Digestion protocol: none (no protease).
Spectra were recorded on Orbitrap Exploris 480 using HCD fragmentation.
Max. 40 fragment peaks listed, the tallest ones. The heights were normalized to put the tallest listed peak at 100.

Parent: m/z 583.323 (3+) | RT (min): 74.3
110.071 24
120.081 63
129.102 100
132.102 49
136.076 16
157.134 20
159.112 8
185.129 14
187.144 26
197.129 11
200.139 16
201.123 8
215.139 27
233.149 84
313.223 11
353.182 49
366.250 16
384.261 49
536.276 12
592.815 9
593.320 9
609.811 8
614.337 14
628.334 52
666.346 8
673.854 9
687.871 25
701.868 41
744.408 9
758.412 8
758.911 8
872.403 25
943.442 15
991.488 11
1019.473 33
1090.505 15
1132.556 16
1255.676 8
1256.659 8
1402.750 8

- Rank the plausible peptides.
  1) LAKAPFAAHGYGAFLTL (confident, 99%)

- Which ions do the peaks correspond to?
  132.102 y1+, 233.149 y2+, 185.129 b2+, 313.223 b3+, 384.261 b4+, 592.815 b12++, 628.334 b13++, 701.868 b14++, 758.412 b15++, 215.139 y2-H2O+, 673.854 y13-H2O++, 366.250 b4-H2O+, 157.134 a2+, 200.139 int(AK), 110.071 imm H, 120.081 imm F, 136.076 imm Y, 593.320 b12++ 13C, 758.911 b15++ 13C